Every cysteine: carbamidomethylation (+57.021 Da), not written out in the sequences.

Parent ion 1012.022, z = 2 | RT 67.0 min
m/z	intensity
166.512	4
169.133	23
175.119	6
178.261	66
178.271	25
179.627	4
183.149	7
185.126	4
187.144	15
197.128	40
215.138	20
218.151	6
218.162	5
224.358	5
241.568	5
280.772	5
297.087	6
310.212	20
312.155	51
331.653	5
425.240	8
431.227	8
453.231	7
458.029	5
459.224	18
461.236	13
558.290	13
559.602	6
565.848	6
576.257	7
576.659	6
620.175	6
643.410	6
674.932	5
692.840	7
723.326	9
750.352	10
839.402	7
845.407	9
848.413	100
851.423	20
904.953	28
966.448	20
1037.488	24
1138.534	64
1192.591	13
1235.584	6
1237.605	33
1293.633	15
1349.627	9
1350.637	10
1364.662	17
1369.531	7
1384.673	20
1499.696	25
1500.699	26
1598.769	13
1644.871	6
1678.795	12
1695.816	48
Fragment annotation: a2 at 187.144 | b2-H2O at 197.128 | b2 at 215.138 | y2 at 218.151 | b3-H2O at 310.212 | internal-PVD at 312.155 | internal-LPVD at 425.240 | internal-PVDF at 459.224 | y4 at 461.236 | internal-PVDFV at 558.290 | y5 at 576.257 | y12(2+) at 692.840 | y6 at 723.326 | y13(2+) at 750.352 | y15-H2O(2+) at 839.402 | y15(2+) at 848.413 | y7 at 851.423 | y16(2+) at 904.953 | y8 at 966.448 | y9 at 1037.488 | y10 at 1138.534 | y11 at 1237.605 | y12 at 1384.673 | y13 at 1499.696 | y13 isotope at 1500.699 | y14 at 1598.769 | y15-NH3 at 1678.795 | y15 at 1695.816
Sequence: ITLPVDFVTADKFDENAK (near certain)
Mods: none
Elemental formula: C92H143N21O30
Matched intensity: 68%
Cleavages seen: 14 of 17
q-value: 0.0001
Measured neutral mass: 2022.029 Da
Order taken from the database: I1-T2, E15-N16, A17-K18

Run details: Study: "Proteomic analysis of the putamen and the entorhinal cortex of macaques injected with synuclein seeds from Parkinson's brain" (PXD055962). Recorded for this sample: organism: Papio (baboon). For digestion, trypsin was used. Mass spectrometer Orbitrap Fusion Lumos, fragmentation HCD.